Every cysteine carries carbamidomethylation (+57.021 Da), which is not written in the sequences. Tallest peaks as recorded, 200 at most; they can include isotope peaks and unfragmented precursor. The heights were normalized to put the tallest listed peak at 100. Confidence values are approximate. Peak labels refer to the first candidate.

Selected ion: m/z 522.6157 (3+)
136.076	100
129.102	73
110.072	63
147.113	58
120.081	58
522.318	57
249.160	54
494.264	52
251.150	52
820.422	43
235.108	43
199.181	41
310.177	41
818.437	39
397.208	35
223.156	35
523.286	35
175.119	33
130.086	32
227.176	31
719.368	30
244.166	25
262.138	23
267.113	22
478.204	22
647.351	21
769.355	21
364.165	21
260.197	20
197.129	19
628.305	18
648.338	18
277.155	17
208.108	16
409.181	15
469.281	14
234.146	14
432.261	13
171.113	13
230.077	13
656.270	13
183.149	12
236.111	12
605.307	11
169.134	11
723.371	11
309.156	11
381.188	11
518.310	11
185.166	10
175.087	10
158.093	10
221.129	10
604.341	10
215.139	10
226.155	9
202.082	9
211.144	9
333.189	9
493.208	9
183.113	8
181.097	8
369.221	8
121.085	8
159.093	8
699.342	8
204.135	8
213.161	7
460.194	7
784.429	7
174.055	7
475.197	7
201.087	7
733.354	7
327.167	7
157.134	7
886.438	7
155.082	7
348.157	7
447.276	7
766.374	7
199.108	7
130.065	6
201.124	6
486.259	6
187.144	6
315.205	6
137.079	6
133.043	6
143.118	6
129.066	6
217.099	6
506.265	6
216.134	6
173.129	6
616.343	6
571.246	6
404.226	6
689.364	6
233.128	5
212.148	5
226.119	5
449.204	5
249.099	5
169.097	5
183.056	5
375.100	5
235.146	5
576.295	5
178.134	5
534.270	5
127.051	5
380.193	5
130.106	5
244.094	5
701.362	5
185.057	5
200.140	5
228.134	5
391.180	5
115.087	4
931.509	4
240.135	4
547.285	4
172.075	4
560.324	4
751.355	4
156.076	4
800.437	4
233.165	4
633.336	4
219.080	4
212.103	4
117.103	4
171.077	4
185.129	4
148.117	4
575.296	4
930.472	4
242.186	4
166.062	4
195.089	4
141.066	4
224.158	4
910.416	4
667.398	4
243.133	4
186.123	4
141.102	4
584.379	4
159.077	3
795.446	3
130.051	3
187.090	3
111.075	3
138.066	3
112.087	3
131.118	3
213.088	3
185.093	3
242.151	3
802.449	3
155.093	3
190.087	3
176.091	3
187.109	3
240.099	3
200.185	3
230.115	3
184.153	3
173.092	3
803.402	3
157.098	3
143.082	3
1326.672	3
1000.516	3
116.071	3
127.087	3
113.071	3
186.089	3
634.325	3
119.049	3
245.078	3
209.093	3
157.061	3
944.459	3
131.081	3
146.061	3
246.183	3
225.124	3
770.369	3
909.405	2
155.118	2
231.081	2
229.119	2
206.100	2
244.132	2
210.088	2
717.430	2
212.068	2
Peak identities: 147.113 -> y1 +K | 234.146 -> y2 +S | 397.208 -> y3 +Y | 199.108 -> y3^2 | 494.264 -> y4 +P | 723.371 -> y6 +TQ | 820.422 -> y7 +P | 251.150 -> b2 +HI | 447.276 -> b4 +PV | 518.310 -> b5 +A | 647.351 -> b6 +E | 129.102 -> y1-H2O | 130.086 -> y1-NH3 | 216.134 -> y2-H2O | 803.402 -> y7-NH3 | 701.362 -> b13-H2O^2 | 223.156 -> a2 | 309.156 -> int. PTQ-H2O | 327.167 -> int. PTQ | 348.157 -> int. PYS | 110.072 -> imm. H | 136.076 -> imm. Y | 111.075 -> imm. H iso1 | 137.079 -> imm. Y iso1 | 148.117 -> y1 iso1 | 224.158 -> a2 iso1 | 235.146 -> y2 iso1
First choice: HIPVAEVPTQPYSK
Assignment confidence: firm, 99%
Other contenders: none found
Formula: C72H112N18O21; Theoretical neutral mass: 1564.8249 Da; Cleavages seen: 10 of 13; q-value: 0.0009

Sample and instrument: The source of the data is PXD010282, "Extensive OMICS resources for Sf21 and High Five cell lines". Organisms in this study: Spodoptera frugiperda and Trichoplusia ni. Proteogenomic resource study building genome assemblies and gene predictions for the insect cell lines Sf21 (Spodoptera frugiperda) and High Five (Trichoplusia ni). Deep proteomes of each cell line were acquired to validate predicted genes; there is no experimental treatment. Digestion of the proteins employed trypsin. Charge deconvolution was applied to those fragments whose charge was readable.